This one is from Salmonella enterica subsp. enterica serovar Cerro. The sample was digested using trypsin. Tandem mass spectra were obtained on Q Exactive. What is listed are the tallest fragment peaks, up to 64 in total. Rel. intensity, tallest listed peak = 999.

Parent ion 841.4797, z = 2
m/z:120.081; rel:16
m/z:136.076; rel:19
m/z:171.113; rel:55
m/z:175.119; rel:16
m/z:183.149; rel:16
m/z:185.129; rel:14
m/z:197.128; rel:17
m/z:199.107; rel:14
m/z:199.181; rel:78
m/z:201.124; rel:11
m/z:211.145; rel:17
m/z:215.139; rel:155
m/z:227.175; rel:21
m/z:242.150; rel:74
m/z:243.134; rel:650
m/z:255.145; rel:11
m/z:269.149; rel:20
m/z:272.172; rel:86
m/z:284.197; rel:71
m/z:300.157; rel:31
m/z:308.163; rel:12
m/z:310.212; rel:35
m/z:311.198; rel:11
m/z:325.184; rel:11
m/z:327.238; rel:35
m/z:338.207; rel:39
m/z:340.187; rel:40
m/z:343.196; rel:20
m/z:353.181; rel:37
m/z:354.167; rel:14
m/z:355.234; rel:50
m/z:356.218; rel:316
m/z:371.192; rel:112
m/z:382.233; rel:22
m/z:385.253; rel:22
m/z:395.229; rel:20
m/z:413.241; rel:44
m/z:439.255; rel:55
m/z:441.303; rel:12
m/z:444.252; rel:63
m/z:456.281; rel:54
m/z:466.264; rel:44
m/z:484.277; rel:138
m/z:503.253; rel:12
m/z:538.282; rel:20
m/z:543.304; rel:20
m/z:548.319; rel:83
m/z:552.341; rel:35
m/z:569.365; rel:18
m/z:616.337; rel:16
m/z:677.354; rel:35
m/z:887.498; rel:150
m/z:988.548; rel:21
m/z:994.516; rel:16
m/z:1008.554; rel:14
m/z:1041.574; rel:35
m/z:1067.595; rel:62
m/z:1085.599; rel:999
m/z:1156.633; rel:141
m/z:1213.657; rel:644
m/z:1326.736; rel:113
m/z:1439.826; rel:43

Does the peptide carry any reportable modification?
No modifications to list.

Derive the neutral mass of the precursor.
Taking the proton mass 1.00728 off the m/z and then multiplying by 2 gives 1680.945 Da.

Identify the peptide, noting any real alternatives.
LELIGAPTPLEYLPR
ID confidence: almost certain

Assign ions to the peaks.
y(1)	175.119
y(2)	272.172
y(3)	385.253
y(4)	548.319
y(7)	887.498
y(7)^2	444.252
y(8)	988.548
y(9)	1085.599
y(9)^2	543.304
y(10)	1156.633
y(11)	1213.657
y(12)	1326.736
y(13)	1439.826
b(2)	243.134
b(3)	356.218
y(2)-NH3	255.145
y(9)-H2O	1067.595
b(3)-H2O	338.207
a(2)	215.139
internal-IG	171.113
internal-PL-CO	183.149
internal-PT	199.107
internal-LI-CO	199.181
internal-PL	211.145
internal-LI	227.175
internal-IGA	242.150
internal-LIG	284.197
internal-PLE	340.187
internal-LIGA	355.234
internal-ELIG	413.241
internal-PLEY	503.253
internal-PLEYL	616.337
imm. Y	136.076

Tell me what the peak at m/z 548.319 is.
Identity of m/z 548.319: y(4) - the last 4 residues (YLPR), charge 1+.